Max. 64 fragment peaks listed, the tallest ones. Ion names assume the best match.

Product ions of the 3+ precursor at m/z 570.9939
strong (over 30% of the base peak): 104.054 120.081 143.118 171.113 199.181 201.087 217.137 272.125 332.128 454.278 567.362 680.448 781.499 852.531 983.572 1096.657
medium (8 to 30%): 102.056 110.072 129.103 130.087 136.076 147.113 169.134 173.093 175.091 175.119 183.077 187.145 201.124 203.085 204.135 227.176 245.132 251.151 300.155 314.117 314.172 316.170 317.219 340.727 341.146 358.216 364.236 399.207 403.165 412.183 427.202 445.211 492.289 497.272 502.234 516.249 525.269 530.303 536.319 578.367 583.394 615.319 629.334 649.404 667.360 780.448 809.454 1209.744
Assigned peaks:
  147.113 y1+ +K
  204.135 y2+ +G
  317.219 y3+ +L
  454.278 y4+ +H
  567.362 y5+ +L
  680.448 y6+ +I
  340.727 y6++
  781.499 y7+ +T
  852.531 y8+ +A
  983.572 y9+ +M
  492.289 y9++
  1096.657 y10+ +L
  1209.744 y11+ +L
  171.113 b2+ +VA
  300.155 b3+ +E
  502.234 b5+ +AM
  615.319 b6+ +L
  129.103 y1-H2O+
  130.087 y1-NH3+
  143.118 a2+
  173.093 internal-AT
  175.091 internal-AM-CO
  183.077 internal-AE-H2O
  199.181 internal-LL-CO
  201.087 internal-AE
  203.085 internal-AM
  217.137 internal-ML-CO
  227.176 internal-LL
  245.132 internal-ML
  251.151 internal-LH
  272.125 internal-AEA
  314.117 internal-EAM-H2O
  316.170 internal-AML
  332.128 internal-EAM
  358.216 internal-MLL
  364.236 internal-ILH
  403.165 internal-AEAM
  445.211 internal-EAML
  102.056 immonium E
  104.054 immonium M
  110.072 immonium H
Candidate sequences: {"VAEAMLLMATILHLGK": "almost certain"}
Modified residues: none
Monoisotopic mass: 1709.9572 Da
Precursor error: +1.5 ppm
Protein: Coatomer subunit beta (COPB1, P53618)
Residues: 582-597
Taxon: Homo sapiens
Observed mass: 1709.960 Da
Residues whose order the peaks leave open: V1-A2, A4-M5

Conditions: The sample was obtained from Homo sapiens. Experimental condition: material: kidney tissue; method: LC-MS/MS, Q Exactive HF. Tandem mass spectra were obtained by HCD.